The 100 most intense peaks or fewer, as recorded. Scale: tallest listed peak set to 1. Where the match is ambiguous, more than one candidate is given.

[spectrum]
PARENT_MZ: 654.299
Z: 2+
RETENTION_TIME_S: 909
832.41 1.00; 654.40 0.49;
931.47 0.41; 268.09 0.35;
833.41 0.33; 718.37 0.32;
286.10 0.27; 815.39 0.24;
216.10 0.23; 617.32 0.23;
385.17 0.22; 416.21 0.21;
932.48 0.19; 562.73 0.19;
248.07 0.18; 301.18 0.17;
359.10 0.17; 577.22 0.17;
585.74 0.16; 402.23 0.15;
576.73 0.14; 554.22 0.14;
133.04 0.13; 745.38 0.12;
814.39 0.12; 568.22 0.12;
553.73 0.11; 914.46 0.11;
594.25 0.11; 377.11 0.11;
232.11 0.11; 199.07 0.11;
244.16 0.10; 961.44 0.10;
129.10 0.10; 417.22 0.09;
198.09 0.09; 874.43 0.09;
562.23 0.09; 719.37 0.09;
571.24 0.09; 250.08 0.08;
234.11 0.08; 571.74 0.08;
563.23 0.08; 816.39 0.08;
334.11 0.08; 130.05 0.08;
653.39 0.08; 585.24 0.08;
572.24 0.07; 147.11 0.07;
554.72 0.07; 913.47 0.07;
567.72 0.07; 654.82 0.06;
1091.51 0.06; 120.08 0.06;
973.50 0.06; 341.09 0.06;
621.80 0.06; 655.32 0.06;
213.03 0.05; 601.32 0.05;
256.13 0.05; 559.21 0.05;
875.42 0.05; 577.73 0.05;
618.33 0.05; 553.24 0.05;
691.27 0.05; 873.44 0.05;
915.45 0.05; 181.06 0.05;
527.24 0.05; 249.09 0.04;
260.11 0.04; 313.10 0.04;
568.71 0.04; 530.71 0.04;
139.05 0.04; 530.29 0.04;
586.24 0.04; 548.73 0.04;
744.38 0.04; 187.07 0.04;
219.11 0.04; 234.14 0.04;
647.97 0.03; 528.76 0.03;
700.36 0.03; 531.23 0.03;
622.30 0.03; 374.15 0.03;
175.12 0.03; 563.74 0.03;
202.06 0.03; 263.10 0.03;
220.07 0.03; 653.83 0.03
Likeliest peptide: (ac)-SSC(cam)VNTSQTGPK 0.99
Mods: acetylation on the N-terminus and carbamidomethylation on C3; Chemical formula: C51H86N16O22S; Monoisotopic mass: 1306.5823 Da; Matched intensity: 49%; Neutral mass: 1306.583 Da; Order not shown by the fragments: none
Fragment assignments:
m/z 129.10: y1-H2O
m/z 130.05: b1
m/z 133.04: Imm-C(cam)
m/z 147.11: y1
m/z 198.09: internal NT-H2O
m/z 199.07: b2-H2O
m/z 216.10: internal NT
m/z 220.07: internal SC(cam)-CO
m/z 232.11: internal C(cam)V-CO
m/z 244.16: y2
m/z 248.07: internal SC(cam)
m/z 256.13: internal TGP
m/z 260.11: internal C(cam)V
m/z 301.18: y3
m/z 359.10: b3-H2O
m/z 374.15: internal C(cam)VN
m/z 377.11: b3
m/z 402.23: y4
m/z 530.29: y5
m/z 617.32: y6
m/z 618.33: y6 isotope
m/z 691.27: b6
m/z 700.36: y7-H2O
m/z 718.37: y7
m/z 719.37: y7 isotope
m/z 814.39: y8-H2O
m/z 815.39: y8-NH3
m/z 816.39: y8-NH3 isotope
m/z 832.41: y8
m/z 833.41: y8 isotope
m/z 913.47: y9-H2O
m/z 914.46: y9-NH3
m/z 931.47: y9
m/z 932.48: y9 isotope
m/z 1091.51: y10

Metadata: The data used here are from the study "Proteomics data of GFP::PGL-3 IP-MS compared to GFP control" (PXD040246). The sample under study is from Caenorhabditis elegans. The sample: material: embryos; treatment: heat stress (26 °C); extract: GFP-Trap immunoprecipitation. The protein sample was treated with trypsin for digestion. MS instrument: Orbitrap Exploris 480 | fragmentation: HCD.